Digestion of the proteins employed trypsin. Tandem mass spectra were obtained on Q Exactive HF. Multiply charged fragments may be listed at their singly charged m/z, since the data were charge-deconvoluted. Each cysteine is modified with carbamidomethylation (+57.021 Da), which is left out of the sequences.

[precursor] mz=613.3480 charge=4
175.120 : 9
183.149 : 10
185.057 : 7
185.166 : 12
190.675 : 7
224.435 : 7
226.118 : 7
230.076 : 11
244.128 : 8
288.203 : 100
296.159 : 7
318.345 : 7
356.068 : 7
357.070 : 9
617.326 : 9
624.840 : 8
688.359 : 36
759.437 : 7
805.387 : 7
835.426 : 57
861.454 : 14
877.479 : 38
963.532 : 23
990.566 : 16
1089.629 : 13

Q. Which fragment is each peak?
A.
175.120,y1+
288.203,y2+
617.326,y5+
688.359,y6+
835.426,y7+
963.532,y8+
624.840,y11++
877.479,b7+
990.566,b8+
1089.629,b9+
759.437,b20+++
244.128,internal DK

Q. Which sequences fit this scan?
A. FKVYEPLLVLGLDKFADVDIR
Conf.: 0.99

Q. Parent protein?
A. 40S ribosomal protein S16 (BJF96_g1881, A0A2J8CCU4), residues 46 to 66.

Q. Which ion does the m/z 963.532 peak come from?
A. The signal at m/z 963.532 corresponds to y8+, namely the last 8 residues (KFADVDIR), charge 1+.

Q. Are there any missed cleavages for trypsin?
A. 2; cleavage was missed after K2 and K14.

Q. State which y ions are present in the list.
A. y1, y2, y5, y6, y7, y8 and y11.